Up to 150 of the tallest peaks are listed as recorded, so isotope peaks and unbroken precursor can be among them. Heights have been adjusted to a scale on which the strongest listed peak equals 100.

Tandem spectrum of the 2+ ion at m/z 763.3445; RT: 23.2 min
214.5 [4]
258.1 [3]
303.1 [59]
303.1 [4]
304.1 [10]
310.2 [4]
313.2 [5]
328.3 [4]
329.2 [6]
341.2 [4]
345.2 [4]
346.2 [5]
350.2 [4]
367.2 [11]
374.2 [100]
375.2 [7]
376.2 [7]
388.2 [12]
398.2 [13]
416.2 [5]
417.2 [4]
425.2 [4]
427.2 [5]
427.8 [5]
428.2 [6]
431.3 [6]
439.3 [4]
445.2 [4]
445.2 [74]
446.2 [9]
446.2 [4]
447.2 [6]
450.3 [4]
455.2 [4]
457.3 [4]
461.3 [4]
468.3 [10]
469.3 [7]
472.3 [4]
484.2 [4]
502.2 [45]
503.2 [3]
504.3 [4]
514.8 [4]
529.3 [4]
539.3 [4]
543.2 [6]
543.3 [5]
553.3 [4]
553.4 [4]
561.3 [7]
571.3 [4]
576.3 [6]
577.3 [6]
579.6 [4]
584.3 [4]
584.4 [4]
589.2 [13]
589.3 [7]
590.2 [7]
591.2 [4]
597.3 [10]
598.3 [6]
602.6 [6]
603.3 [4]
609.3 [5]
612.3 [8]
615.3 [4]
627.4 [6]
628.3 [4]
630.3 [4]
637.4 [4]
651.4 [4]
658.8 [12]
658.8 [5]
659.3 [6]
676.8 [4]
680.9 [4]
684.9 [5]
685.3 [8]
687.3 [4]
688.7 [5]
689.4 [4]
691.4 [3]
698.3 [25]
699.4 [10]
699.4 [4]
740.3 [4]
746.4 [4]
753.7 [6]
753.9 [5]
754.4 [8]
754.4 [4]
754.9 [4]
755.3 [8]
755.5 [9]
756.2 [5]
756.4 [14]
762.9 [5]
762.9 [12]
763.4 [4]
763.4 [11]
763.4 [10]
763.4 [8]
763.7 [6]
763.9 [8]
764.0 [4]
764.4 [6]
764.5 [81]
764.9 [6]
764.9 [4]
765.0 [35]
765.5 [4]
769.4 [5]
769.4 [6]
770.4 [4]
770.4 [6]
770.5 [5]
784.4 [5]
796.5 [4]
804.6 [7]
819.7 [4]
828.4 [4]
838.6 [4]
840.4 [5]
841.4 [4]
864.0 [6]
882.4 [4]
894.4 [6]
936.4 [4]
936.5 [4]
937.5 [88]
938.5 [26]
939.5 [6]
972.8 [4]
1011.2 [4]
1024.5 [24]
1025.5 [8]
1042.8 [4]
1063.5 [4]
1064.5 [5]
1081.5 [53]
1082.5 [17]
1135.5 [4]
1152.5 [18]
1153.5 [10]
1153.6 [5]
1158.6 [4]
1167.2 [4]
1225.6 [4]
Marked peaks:
303.1	b2
310.2	y2
346.2	a3
350.2	y3-NH3
367.2	y3
374.2	b3
375.2	b3 isotope
427.2	b4-H2O
445.2	b4
446.2	b4 isotope
450.3	y4-H2O
468.3	y4
484.2	b5-H2O
502.2	b5
503.2	b5 isotope
561.3	a6
571.3	b6-H2O
589.2	b6
597.3	y5
698.3	y6
699.4	y6 isotope
754.4	precursor-H2O++
769.4	y7
770.4	y7 isotope
828.4	b9
840.4	y8
937.5	y9
938.5	y9 isotope
1024.5	y10
1025.5	y10 isotope
1063.5	y11-H2O
1064.5	y11-NH3
1081.5	y11
1082.5	y11 isotope
1135.5	y12-NH3
1152.5	y12
1153.5	y12 isotope
Likeliest peptide: [Acetyl]-MEAAGSPAATETGKY (confidence 99%)
Chemical formula: C64H100N16O25S | Monoisotopic mass: 1524.6766 Da | Share of listed intensity explained: 50% | Organism: Homo sapiens | Neutral mass: 1524.674 Da | Order not fixed by the main ion series: M1-E2, K14-Y15

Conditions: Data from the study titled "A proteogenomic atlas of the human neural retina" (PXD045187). Source species: Homo sapiens. Sample conditions: material: neural retina; clinical group: healthy (no visual impairment). Protein cleavage by chymotrypsin. Instrument used: timsTOF Pro 2. Expect fragment mass errors of up to 0.5 m/z.